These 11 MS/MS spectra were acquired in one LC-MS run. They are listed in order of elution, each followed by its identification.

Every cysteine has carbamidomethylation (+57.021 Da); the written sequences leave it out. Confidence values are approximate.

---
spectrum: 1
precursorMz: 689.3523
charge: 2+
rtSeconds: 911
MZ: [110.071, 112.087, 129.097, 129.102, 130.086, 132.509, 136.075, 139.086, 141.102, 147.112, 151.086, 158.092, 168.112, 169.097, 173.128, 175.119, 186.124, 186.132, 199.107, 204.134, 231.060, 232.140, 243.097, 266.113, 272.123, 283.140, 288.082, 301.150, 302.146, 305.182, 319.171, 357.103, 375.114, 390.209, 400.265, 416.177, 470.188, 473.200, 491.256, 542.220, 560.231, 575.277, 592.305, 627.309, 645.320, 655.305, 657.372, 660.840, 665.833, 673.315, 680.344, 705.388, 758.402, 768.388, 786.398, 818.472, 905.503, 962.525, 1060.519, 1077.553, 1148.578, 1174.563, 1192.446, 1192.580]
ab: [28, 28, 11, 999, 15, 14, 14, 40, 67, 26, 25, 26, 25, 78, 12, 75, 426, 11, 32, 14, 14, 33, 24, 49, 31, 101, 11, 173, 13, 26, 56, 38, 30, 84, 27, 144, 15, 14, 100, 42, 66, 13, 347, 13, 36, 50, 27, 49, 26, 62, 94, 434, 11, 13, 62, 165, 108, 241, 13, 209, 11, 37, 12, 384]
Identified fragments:
- 112.087: Imm-R-NH3
- 158.092: y1-NH3
- 168.112: b2-H2O
- 169.097: b2-NH3
- 175.119: y1
- 186.124: b2
- 231.060: DD internal
- 232.140: y2
- 283.140: b3-H2O
- 288.082: DDG internal
- 301.150: b3
- 302.146: y3-NH3
- 319.171: y3
- 375.114: DDGS internal
- 390.209: y4
- 416.177: b4
- 473.200: b5
- 491.256: y5
- 542.220: b6-H2O
- 560.231: b6
- 575.277: y6-NH3
- 592.305: y6
- 645.320: a7
- 655.305: b7-H2O
- 660.840: y13 2+
- 673.315: b7
- 680.344: p-H2O 2+
- 705.388: y7
- 758.402: a8
- 768.388: b8-H2O
- 786.398: b8
- 818.472: y8
- 905.503: y9
- 962.525: y10
- 1060.519: y11-NH3
- 1077.553: y11
- 1174.563: y12-H2O
- 1192.580: y12
Best match: GKDDGSIITTASGR
Match probability: 99%
Could also be: n/a
Elemental formula: C55H96N18O23 | Measured neutral mass: 1376.690 Da

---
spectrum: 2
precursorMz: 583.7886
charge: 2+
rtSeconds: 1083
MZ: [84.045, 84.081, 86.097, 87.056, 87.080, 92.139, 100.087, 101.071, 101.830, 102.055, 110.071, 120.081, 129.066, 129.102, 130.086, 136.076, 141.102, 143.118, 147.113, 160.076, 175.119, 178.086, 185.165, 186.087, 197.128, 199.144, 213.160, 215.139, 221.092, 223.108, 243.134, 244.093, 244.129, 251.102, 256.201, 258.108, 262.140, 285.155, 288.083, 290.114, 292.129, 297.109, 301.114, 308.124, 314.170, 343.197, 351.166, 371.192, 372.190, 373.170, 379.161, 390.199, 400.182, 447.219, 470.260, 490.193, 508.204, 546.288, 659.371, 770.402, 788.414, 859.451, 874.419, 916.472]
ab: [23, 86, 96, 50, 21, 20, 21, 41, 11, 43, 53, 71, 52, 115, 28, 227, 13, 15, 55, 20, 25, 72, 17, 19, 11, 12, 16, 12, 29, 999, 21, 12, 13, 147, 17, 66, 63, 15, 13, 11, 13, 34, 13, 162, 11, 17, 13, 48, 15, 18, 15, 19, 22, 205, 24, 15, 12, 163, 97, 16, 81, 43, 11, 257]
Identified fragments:
- 84.045: Imm-E-H2O
- 84.081: Imm-K-NH3
- 86.097: Imm-L/I
- 101.071: Imm-Q
- 102.055: Imm-E
- 129.066: GA internal
- 129.102: y1-H2O
- 130.086: y1-NH3
- 136.076: Imm-Y
- 147.113: y1
- 185.165: IV-CO internal
- 186.087: GQ internal
- 213.160: IV internal
- 215.139: EI-CO internal
- 221.092: YG internal
- 223.108: a2
- 243.134: EI internal
- 244.093: QD internal
- 244.129: y2-H2O
- 251.102: b2
- 258.108: GAE internal
- 262.140: y2
- 285.155: VGQ internal
- 290.114: b3-H2O
- 292.129: YGA internal
- 301.114: GQD internal
- 308.124: b3
- 314.170: AEI internal
- 351.166: a4
- 371.192: GAEI internal
- 372.190: y3-H2O
- 373.170: y3-NH3
- 379.161: b4
- 390.199: y3
- 400.182: VGQD internal
- 447.219: y4
- 490.193: b5-H2O
- 508.204: b5
- 546.288: y5
- 659.371: y6
- 770.402: y7-H2O
- 788.414: y7
- 859.451: y8
- 916.472: y9
Best match: SYGAEIVGQDK
Match probability: 99%
Could also be: n/a
Elemental formula: C50H79N13O19 | Measured neutral mass: 1165.563 Da

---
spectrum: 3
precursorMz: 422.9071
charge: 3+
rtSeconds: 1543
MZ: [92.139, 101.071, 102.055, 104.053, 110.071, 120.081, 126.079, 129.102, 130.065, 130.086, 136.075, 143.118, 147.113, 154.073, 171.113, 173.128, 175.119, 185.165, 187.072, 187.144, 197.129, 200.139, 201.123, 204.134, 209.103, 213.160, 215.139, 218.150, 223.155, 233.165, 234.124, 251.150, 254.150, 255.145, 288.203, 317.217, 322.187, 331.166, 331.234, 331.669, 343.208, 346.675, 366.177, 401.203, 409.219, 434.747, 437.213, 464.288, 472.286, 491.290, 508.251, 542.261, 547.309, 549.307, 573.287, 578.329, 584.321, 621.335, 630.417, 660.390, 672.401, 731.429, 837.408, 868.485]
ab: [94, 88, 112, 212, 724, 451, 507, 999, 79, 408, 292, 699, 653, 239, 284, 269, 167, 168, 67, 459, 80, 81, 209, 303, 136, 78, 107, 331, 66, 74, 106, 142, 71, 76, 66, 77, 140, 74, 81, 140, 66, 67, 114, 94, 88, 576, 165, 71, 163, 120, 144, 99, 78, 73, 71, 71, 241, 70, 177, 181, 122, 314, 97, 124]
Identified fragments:
- 102.055: Imm-E
- 110.071: Imm-H
- 129.102: y1-H2O
- 130.086: y1-NH3
- 143.118: a2
- 147.113: y1
- 171.113: b2
- 187.072: AD internal
- 200.139: y2-H2O
- 201.123: y2-NH3
- 209.103: HA internal
- 218.150: y2
- 223.155: IH-CO internal
- 251.150: IH internal
- 322.187: y6-NH3 2+
- 331.234: y3
- 366.177: DIH internal
- 401.203: ALSE internal
- 409.219: HALS internal
- 434.747: y8 2+
- 437.213: ADIH internal
- 491.290: y9 2+
- 547.309: y5
- 584.321: y11 2+
- 660.390: y6
- 731.429: y7
- 868.485: y8
Best match: VADIHALSEIAK
Match probability: 99%
Could also be: n/a
Elemental formula: C56H95N15O18 | Measured neutral mass: 1265.699 Da

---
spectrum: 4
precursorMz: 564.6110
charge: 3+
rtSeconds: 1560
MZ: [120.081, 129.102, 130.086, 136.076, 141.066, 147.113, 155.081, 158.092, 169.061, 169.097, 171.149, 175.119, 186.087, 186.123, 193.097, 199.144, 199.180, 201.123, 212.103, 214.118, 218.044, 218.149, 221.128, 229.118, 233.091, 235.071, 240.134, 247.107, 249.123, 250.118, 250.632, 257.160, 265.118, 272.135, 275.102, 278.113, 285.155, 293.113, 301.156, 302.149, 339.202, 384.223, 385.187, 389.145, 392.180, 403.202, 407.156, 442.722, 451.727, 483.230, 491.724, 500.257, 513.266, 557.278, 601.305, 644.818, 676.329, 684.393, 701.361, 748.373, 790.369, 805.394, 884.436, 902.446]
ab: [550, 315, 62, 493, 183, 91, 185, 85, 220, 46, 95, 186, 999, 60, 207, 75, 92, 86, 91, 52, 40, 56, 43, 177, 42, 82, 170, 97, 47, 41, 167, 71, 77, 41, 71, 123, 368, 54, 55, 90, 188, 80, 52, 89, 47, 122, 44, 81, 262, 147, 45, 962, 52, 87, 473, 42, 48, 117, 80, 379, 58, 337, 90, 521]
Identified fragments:
- 120.081: Imm-F
- 136.076: Imm-Y
- 155.081: PG internal
- 158.092: a2
- 169.061: b2-NH3
- 171.149: VV-CO internal
- 175.119: y1
- 186.087: b2
- 186.123: NV-CO internal
- 199.144: VV internal
- 201.123: VE-CO internal
- 212.103: NP internal
- 214.118: NV internal
- 221.128: FT-CO internal
- 229.118: VE internal
- 249.123: FT internal
- 250.118: YN-CO internal
- 250.632: y4 2+
- 257.160: a3
- 265.118: EY-CO internal
- 272.135: y2-NH3
- 275.102: EY-H2O internal
- 278.113: YN internal
- 285.155: b3
- 293.113: EY internal
- 301.156: y5 2+
- 302.149: PGF internal
- 384.223: b4
- 389.145: EYN-H2O internal
- 392.180: VEY internal
- 403.202: y3
- 407.156: EYN internal
- 442.722: y8-H2O 2+
- 451.727: y8 2+
- 483.230: y4-NH3
- 500.257: y4
- 513.266: b5
- 601.305: y5
- 676.329: b6
- 748.373: y6
- 790.369: b7
- 805.394: y7
- 884.436: y8-H2O
- 902.446: y8
Best match: ANVVEYNPGFTPNNR
Match probability: 99%
Could also be: n/a
Elemental formula: C74H110N22O24 | Measured neutral mass: 1690.811 Da

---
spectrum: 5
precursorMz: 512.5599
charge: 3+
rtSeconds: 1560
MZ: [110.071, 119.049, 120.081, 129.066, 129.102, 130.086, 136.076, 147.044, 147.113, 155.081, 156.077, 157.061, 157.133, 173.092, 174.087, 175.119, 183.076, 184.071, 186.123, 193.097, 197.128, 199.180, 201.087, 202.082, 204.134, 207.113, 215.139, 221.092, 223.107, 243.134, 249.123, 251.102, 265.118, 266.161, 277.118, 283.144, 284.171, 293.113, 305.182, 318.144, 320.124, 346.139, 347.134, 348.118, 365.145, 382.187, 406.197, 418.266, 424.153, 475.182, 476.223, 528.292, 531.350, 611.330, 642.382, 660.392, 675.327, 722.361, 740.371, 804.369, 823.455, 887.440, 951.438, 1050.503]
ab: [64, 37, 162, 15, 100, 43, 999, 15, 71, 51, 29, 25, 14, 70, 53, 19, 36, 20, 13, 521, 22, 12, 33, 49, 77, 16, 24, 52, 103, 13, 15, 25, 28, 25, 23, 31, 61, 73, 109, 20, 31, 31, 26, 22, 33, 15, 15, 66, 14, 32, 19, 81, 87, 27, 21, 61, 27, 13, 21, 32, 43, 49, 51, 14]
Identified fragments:
- 110.071: Imm-H
- 120.081: Imm-F
- 129.102: y1-H2O
- 130.086: y1-NH3
- 136.076: Imm-Y
- 147.113: y1
- 174.087: NS-CO internal
- 184.071: NS-H2O internal
- 193.097: a2
- 202.082: NS internal
- 221.092: b2
- 223.107: SY-CO internal
- 249.123: FE-CO internal
- 251.102: SY internal
- 266.161: y2-H2O
- 277.118: FE internal
- 284.171: y2
- 347.134: YNS-H2O internal
- 365.145: YNS internal
- 382.187: PFH internal
- 424.153: FEM(+15.99) internal
- 476.223: y7 2+
- 528.292: y4
- 611.330: y5-CH4SO
- 675.327: y5
- 740.371: y6-CH4SO
- 804.369: y6
- 887.440: y7-CH4SO
- 951.438: y7
- 1050.503: y8-CH4SO
Best match: GYNSYFEM(+15.99)PFHK
Match probability: 99%
Could also be: n/a
Elemental formula: C72H94N16O20S | Measured neutral mass: 1534.658 Da
Likely also present: EAYELLTGK/2 at m/z 512.27, with b2 201.087, y2 204.134, y3 305.182, y4 418.266, y5 531.350, y6 660.392, y7 823.455

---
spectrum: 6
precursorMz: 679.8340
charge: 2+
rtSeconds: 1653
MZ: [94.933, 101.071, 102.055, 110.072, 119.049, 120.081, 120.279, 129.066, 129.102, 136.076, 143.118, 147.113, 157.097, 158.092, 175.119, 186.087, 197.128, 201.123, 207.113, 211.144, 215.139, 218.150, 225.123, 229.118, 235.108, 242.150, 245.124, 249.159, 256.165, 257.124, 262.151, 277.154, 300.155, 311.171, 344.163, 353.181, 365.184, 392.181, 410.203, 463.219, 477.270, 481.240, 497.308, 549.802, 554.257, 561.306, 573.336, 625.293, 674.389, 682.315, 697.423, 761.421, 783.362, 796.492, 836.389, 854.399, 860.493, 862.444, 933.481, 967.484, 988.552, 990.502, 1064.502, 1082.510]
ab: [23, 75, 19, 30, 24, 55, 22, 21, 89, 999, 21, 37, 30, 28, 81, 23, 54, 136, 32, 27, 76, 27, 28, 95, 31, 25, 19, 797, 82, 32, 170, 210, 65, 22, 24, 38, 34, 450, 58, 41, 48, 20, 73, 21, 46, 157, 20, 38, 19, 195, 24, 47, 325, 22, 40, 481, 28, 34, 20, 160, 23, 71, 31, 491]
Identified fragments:
- 101.071: GA-CO internal
- 102.055: Imm-E
- 129.066: GA internal
- 136.076: Imm-Y
- 158.092: y1-NH3
- 175.119: y1
- 201.123: ID-CO internal
- 207.113: AY-CO internal
- 229.118: ID internal
- 235.108: AY internal
- 245.124: y2-NH3
- 249.159: a2
- 262.151: y2
- 277.154: b2
- 300.155: DIA internal
- 392.181: b3
- 554.257: y4
- 625.293: y5
- 682.315: y6
- 783.362: y7
- 836.389: y8-H2O
- 854.399: y8
- 967.484: y9
- 1064.502: y10-H2O
- 1082.510: y10
Best match: YIDIATGAYESR
Match probability: 99%
Could also be: n/a
Elemental formula: C60H91N15O21 | Measured neutral mass: 1357.653 Da
Likely also present: VGVIGAGTMGQGIAK/2 at m/z 679.88, with y1 147.113, b2 157.097, y2 218.150, b3 256.165, b6 497.308, y6 573.336, y9 862.444, y10 933.481, y11 990.502

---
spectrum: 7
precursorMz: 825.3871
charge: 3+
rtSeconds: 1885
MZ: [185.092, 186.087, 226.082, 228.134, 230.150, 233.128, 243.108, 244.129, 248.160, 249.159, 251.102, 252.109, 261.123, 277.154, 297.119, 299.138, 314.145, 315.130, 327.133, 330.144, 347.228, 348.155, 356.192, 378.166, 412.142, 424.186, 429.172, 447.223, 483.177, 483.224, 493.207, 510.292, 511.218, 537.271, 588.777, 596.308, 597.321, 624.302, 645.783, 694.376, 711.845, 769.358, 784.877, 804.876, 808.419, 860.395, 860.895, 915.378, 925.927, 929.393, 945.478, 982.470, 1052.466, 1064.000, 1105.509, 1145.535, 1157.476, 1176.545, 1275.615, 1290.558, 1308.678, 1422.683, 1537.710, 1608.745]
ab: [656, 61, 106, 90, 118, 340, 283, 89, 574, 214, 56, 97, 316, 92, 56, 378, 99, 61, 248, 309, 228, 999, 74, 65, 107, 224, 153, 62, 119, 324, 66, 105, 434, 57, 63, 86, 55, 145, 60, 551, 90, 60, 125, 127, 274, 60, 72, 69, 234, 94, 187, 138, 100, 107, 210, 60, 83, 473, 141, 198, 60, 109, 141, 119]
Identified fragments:
- 185.092: b2
- 228.134: IN internal
- 230.150: y2-H2O
- 233.128: PY-CO internal
- 243.108: NQ internal
- 248.160: y2
- 249.159: YI-CO internal
- 251.102: SY internal
- 252.109: HN internal
- 261.123: PY internal
- 277.154: YI internal
- 299.138: YY-CO internal
- 314.145: NQA internal
- 315.130: QAD internal
- 327.133: YY internal
- 330.144: b3-H2O
- 347.228: y3
- 348.155: b3
- 356.192: INQ internal
- 412.142: CHN internal
- 424.186: PYY internal
- 429.172: NQAD internal
- 447.223: PSYV internal
- 483.177: ACHN internal
- 483.224: a4
- 493.207: b4-H2O
- 510.292: y4
- 511.218: b4
- 537.271: PYYI internal
- 588.777: y10 2+
- 596.308: a5
- 597.321: y5
- 624.302: b5
- 694.376: y6
- 711.845: y12 2+
- 769.358: y13 2+
- 804.876: y14 2+
- 808.419: y7
- 860.395: y15-NH3 2+
- 860.895: y15-NH3 2+ isotope
- 925.927: y16 2+
- 945.478: y8
- 982.470: y17 2+
- 1052.466: b9
- 1064.000: y18 2+
- 1105.509: y9
- 1145.535: y19 2+
- 1176.545: y10
- 1275.615: y11
- 1422.683: y12
- 1537.710: y13
- 1608.745: y14
Best match: SPYYINQADFVACHNPSYVTK
Match probability: 99%
Could also be: n/a
Elemental formula: C112H160N28O34S | Measured neutral mass: 2473.139 Da

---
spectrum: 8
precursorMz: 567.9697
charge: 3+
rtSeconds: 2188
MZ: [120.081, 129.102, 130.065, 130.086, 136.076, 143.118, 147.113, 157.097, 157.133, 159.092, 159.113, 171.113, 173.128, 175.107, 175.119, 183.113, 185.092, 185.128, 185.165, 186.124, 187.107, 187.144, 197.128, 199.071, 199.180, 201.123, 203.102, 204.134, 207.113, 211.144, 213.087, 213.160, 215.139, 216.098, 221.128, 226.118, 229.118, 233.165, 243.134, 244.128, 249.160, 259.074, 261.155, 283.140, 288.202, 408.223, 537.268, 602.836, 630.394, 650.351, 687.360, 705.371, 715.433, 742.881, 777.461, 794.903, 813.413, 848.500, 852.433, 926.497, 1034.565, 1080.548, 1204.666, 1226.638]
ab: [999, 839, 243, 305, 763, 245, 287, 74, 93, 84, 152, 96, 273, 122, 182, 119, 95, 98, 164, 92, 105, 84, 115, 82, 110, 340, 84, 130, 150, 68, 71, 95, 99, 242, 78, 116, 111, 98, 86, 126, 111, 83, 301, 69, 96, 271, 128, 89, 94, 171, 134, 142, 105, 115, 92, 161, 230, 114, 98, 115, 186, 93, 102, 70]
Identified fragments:
- 120.081: Imm-F
- 129.102: y1-H2O
- 130.086: y1-NH3
- 136.076: Imm-Y
- 147.113: y1
- 173.128: a2
- 183.113: b2-H2O
- 186.124: y2-H2O
- 187.107: y2-NH3
- 201.123: b2
- 204.134: y2
- 215.139: LE-CO internal
- 216.098: SQ internal
- 243.134: LE internal
- 244.128: y3-NH3
- 261.155: y3
- 408.223: y4
- 537.268: y5
- 650.351: y6
- 687.360: y12 2+
- 742.881: y13-NH3 2+
- 794.903: y14 2+
- 813.413: y7
- 926.497: y8
- 1226.638: y11
Best match: ISQFGDKLYLEFGGK
Match probability: 99%
Could also be: n/a
Elemental formula: C80H120N18O23 | Measured neutral mass: 1700.887 Da

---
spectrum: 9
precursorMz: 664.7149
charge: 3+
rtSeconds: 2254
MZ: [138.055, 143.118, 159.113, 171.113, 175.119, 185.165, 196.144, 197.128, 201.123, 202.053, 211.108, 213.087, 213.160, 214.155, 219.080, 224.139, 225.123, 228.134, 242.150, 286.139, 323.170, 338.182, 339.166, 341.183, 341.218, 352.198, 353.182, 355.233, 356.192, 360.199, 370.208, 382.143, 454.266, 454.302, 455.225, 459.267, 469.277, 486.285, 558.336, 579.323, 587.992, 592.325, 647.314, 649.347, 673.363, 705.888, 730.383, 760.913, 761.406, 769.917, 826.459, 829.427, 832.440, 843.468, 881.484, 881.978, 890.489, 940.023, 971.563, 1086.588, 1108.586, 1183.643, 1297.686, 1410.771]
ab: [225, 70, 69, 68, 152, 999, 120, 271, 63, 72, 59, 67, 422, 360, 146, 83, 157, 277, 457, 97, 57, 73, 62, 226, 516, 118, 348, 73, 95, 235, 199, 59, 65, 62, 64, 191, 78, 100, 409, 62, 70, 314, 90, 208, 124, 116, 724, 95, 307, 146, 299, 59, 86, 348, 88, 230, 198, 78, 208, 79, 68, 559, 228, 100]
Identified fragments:
- 143.118: IG-CO internal
- 171.113: IG internal
- 175.119: y1
- 185.165: a2
- 213.087: PD internal
- 213.160: b2
- 214.155: QI-CO internal
- 228.134: VQ internal
- 242.150: QI internal
- 286.139: IGD internal
- 341.183: PDK internal
- 341.218: b3
- 355.233: IQI internal
- 356.192: QIN internal
- 360.199: y3
- 370.208: QIQ internal
- 454.266: PDKI internal
- 454.302: b4
- 455.225: NPDK internal
- 459.267: y4
- 469.277: VQIQ internal
- 486.285: y9 2+
- 558.336: y5
- 592.325: y11 2+
- 649.347: y12 2+
- 673.363: y6
- 705.888: y13 2+
- 730.383: y7
- 760.913: y14-H2O 2+
- 761.406: y14-NH3 2+
- 769.917: y14 2+
- 826.459: y15 2+
- 843.468: y8
- 881.484: y16-H2O 2+
- 881.978: y16-NH3 2+
- 890.489: y16 2+
- 940.023: y17 2+
- 971.563: y9
- 1086.588: y10
- 1183.643: y11
- 1297.686: y12
- 1410.771: y13
Best match: IVQIQINPDKIGDVVGQR
Match probability: 99%
Could also be: n/a
Elemental formula: C87H150N26O27 | Measured neutral mass: 1991.123 Da

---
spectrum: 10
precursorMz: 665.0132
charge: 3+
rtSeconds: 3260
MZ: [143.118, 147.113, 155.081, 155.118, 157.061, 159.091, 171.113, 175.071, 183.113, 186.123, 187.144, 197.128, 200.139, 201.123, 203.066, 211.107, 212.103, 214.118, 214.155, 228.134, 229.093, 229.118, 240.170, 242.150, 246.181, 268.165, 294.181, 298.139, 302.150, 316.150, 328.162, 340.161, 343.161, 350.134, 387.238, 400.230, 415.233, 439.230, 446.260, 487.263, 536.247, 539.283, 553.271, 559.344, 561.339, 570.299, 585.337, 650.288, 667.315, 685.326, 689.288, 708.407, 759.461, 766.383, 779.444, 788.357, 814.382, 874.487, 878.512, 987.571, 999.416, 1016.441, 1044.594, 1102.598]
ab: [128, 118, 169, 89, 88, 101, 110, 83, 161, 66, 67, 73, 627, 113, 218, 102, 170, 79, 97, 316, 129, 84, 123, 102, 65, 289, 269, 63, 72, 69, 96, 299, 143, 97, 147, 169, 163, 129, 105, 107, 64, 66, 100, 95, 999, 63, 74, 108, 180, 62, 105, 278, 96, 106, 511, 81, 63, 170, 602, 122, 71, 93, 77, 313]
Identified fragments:
- 147.113: y1
- 175.071: a2
- 203.066: b2
- 268.165: PGI internal
- 294.181: y2
- 302.150: FPG internal
- 328.162: VNN internal
- 340.161: PNQ internal
- 350.134: b3
- 415.233: VAFP internal
- 439.230: PNQV internal
- 553.271: PNQVN internal
- 561.339: y5
- 667.315: PNQVNN internal
- 689.288: b6
- 708.407: y6
- 779.444: y7
- 788.357: b7
- 878.512: y8
- 999.416: b9-NH3
- 1016.441: b9
Best match: SDFPNQVNNVVAFPGIFK
Match probability: 99%
Could also be: n/a
Elemental formula: C93H137N23O26 | Measured neutral mass: 1992.018 Da

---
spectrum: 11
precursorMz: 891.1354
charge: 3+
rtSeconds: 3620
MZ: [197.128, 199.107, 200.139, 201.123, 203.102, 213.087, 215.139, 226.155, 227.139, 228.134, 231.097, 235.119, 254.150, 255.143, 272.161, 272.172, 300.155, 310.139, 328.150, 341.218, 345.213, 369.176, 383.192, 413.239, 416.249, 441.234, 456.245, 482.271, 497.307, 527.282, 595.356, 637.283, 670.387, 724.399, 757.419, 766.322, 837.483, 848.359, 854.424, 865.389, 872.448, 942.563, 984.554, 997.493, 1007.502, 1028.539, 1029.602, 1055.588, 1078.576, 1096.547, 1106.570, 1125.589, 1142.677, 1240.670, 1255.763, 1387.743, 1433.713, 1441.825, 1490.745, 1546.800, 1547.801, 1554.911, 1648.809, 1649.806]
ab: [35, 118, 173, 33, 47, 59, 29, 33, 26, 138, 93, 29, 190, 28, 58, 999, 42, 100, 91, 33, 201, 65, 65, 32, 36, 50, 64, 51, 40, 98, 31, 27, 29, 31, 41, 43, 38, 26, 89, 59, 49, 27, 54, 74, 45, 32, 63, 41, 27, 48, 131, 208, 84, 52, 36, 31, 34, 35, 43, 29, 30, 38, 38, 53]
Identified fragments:
- 254.150: PGV internal
- 255.143: y2-NH3
- 272.172: y2
- 310.139: PTE-H2O internal
- 328.150: PTE internal
- 369.176: PGVD internal
- 441.234: PTEL internal
- 482.271: y4-H2O
- 595.356: y5-H2O
- 637.283: PMFNF internal
- 670.387: y6
- 757.419: y7
- 766.322: PMFNFE internal
- 872.448: y8
- 1007.502: b8
- 1028.539: y10
- 1078.576: a9
- 1106.570: b9
- 1125.589: y11
- 1433.713: b12
- 1546.800: b13
- 1547.801: y15-H2O
Best match: KIPMFNFEVPTELPGVDSGILDPR
Match probability: 90%
Could also be: n/a
Elemental formula: C122H191N29O36S | Measured neutral mass: 2670.384 Da

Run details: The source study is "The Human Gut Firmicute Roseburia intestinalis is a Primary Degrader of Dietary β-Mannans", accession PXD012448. The sample material stems from Roseburia intestinalis L1-82. Recorded for this sample: strain: L1-82; genome: PRJNA30005; medium: YCFA with 0.5% glucose; time: mid-exponential phase. Protease used: trypsin. Instrument and fragmentation method: Q Exactive, HCD.